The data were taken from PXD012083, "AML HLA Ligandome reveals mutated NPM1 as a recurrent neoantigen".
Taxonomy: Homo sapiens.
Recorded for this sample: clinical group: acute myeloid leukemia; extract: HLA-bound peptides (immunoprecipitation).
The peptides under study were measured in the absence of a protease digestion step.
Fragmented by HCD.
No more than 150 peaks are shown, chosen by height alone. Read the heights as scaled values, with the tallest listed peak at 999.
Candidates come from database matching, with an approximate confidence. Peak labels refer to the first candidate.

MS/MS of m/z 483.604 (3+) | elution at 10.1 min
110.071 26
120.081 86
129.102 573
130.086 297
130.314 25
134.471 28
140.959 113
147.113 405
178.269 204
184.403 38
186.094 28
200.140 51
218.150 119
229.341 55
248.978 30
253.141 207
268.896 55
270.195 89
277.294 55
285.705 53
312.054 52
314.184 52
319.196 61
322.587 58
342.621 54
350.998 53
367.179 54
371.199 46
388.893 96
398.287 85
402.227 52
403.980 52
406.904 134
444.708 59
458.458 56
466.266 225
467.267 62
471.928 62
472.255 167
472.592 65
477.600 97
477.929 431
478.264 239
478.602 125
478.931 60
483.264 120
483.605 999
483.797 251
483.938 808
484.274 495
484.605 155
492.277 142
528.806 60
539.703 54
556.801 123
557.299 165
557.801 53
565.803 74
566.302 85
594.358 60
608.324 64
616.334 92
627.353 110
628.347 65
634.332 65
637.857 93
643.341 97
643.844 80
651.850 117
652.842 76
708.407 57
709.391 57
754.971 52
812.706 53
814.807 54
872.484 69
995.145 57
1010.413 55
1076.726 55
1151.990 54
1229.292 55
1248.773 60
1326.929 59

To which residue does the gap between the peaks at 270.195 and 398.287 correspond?
The gap equals 128.092 and corresponds to lysine (K), which has a residue mass of 128.095.

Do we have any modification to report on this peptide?
No, none to report.

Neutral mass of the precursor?
1447.790 Da, calculated as (m/z − 1.00728) × 3.

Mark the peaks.
- Imm-F, 120.081
- y1-H2O, 129.102
- y1-NH3, 130.086
- y1, 147.113
- y2-H2O, 200.140
- y2, 218.150
- b2, 270.195
- b5^2+, 314.184
- y3, 319.196
- b6^2+, 371.199
- b3, 398.287
- y4, 466.266
- y4 iso1, 467.267
- prec-H2O^3+, 477.600
- prec-NH3^3+, 477.929
- prec-NH3^3+ iso1, 478.264
- prec-NH3^3+ iso2, 478.602
- prec^3+, 483.605
- prec^3+ iso1, 483.938
- prec^3+ iso2, 484.274
- prec^3+ iso3, 484.605
- b8^2+, 492.277
- b9-H2O^2+, 556.801
- b9-NH3^2+, 557.299
- b9-NH3^2+ iso1, 557.801
- b9^2+, 565.803
- b9^2+ iso1, 566.302
- y5, 594.358
- b10^2+, 616.334
- b5, 627.353
- y11-H2O^2+, 637.857
- b11-NH3^2+, 643.341
- b11-NH3^2+ iso1, 643.844
- b11^2+, 651.850
- y6, 708.407

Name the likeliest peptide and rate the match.
RLKNDNNKFTAK, confident, 99%

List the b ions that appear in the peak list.
b2, b3, b5, b6, b8, b9, b10 and b11.

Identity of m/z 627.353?
m/z 627.353 is b5: the first 5 residues (RLKND), charge 1+.

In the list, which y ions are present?
y1, y2, y3, y4, y5 and y6.